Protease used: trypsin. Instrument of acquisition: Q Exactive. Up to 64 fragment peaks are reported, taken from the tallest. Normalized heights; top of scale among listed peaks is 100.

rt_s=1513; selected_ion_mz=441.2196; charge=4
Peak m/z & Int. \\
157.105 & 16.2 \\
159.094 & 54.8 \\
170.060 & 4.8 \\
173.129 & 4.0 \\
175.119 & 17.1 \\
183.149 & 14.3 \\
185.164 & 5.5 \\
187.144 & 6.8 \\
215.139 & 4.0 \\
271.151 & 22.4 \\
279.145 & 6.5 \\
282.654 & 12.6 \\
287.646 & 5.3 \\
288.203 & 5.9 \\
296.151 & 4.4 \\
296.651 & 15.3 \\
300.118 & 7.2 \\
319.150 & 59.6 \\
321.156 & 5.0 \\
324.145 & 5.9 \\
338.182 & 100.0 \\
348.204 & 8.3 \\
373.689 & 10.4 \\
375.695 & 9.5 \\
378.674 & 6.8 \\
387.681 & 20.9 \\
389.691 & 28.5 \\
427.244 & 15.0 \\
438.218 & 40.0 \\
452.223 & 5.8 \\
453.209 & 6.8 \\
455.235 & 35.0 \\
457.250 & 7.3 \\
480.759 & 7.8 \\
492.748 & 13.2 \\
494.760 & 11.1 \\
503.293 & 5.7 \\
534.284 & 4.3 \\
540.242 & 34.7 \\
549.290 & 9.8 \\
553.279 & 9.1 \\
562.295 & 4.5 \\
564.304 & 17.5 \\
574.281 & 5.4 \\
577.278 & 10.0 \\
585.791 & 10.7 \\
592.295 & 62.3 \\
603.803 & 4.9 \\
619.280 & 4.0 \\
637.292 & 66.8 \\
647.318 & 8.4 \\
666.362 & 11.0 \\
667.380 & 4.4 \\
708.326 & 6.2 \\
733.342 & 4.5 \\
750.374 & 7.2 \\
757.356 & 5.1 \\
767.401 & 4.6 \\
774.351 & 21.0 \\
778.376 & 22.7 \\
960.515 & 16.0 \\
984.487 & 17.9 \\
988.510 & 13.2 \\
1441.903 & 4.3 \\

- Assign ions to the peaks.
  y1 175.12
y2 338.18
y3 453.21
y4 540.24
y5 637.29
y5^2 319.15
y6 774.35
y6^2 387.68
y8 984.49
y8^2 492.75
y9^2 585.79
b2 271.15
b4 455.24
b5 592.30
b5^2 296.65
b6 778.38
b6^2 389.69
b7^2 438.22
b8 988.51
b8^2 494.76
y2-NH3 321.16
y5-H2O 619.28
y6-H2O^2 378.67
y9-NH3^2 577.28
b5-H2O 574.28
b5-H2O^2 287.65
a4 427.24
a5 564.30
a6 750.37
a8 960.52
HW-CO internal 296.15
PSD internal 300.12
HW internal 324.15
PIH internal 348.20
HWPI internal 534.28
PIHPSD internal 647.32
imm. W 159.09

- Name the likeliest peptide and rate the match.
  RNPSHWPIHPSDYR
Posterior probability: 99%

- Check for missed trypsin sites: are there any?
  1 found, after R1.

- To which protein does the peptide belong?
  2-oxoglutarate (2OG) and Fe(II)-dependent oxygenase superfamily protein (DL4195C, F4JLS2), residues 168 to 181 (not unique: other genes encoding it, 4).